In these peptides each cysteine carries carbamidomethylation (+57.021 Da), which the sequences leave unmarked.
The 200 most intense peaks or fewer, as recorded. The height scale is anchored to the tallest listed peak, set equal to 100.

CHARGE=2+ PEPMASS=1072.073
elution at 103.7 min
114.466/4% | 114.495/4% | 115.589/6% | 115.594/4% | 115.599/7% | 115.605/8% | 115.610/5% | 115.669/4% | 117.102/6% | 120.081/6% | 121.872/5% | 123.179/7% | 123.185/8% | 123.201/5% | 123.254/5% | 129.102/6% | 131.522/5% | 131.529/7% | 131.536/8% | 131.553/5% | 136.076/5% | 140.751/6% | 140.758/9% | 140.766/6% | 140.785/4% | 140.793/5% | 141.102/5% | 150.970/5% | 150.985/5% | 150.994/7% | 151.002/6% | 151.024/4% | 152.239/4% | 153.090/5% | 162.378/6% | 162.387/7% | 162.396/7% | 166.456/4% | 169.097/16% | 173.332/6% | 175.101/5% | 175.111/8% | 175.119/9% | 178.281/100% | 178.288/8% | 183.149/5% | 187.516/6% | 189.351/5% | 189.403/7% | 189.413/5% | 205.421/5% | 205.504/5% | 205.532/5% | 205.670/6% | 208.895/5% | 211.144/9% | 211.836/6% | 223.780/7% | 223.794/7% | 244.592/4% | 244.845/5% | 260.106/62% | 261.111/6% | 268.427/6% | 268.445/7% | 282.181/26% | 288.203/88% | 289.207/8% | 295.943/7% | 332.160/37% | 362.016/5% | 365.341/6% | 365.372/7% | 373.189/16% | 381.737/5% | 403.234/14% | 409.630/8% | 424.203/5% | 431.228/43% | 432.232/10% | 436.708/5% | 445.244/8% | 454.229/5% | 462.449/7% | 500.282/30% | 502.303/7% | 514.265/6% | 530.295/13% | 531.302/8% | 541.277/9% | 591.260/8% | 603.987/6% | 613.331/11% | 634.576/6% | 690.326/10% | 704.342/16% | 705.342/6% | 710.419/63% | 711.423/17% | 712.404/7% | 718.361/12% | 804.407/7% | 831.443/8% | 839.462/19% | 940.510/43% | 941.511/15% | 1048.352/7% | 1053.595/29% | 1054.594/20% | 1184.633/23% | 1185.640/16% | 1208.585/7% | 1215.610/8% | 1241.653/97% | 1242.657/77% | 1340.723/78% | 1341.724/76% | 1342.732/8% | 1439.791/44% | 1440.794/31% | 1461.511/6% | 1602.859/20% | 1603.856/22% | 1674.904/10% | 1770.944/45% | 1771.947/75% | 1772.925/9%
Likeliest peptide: VCLPAYVVGMITEPIPDIR
Reliability: almost certain, 99%
Modifications: only the fixed ones; Molecular formula: C97H159N23O27S2; Protein: NFX1-type zinc finger-containing protein 1 (ZNFX1, Q9P2E3); Precursor neutral mass: 2142.131 Da; Residues the ladder does not order: V1-C2, P4-A5, P14-I15
Labelled peaks: immonium Y at 136.076, internal-PA-CO at 141.102, internal-PA at 169.097, y1 at 175.119, internal-LP-CO at 183.149, internal-LP at 211.144, b2 at 260.106, b2 isotope at 261.111, internal-LPA at 282.181, y2 at 288.203, y2 isotope at 289.207, internal-PAY at 332.160, b3 at 373.189, y3 at 403.234, internal-PAYV at 431.228, internal-PAYV isotope at 432.232, internal-LPAY at 445.244, y4 at 500.282, internal-PAYVV at 530.295, internal-PAYVV isotope at 531.302, b5 at 541.277, b6 at 704.342, b6 isotope at 705.342, y6 at 710.419, y6 isotope at 711.423, y7 at 839.462, y8 at 940.510, y8 isotope at 941.511, y9 at 1053.595, y9 isotope at 1054.594, y10 at 1184.633, y10 isotope at 1185.640, y11 at 1241.653, y11 isotope at 1242.657, y12 at 1340.723, y12 isotope at 1341.724, y12 2nd isotope at 1342.732, y13 at 1439.791, y13 isotope at 1440.794, y14 at 1602.859, y14 isotope at 1603.856, y16 at 1770.944, y16 isotope at 1771.947

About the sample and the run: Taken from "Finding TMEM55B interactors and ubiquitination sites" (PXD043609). The sample was prepared from Homo sapiens. Recorded for this sample: strain: U2OS; material: cells; genotype: overexpression of TMEM55B-GFP; extract: GFP immunoprecipitation, gel bands. Protease for the digest: trypsin. The instrument was Orbitrap Fusion Lumos, and the fragmentation method was HCD.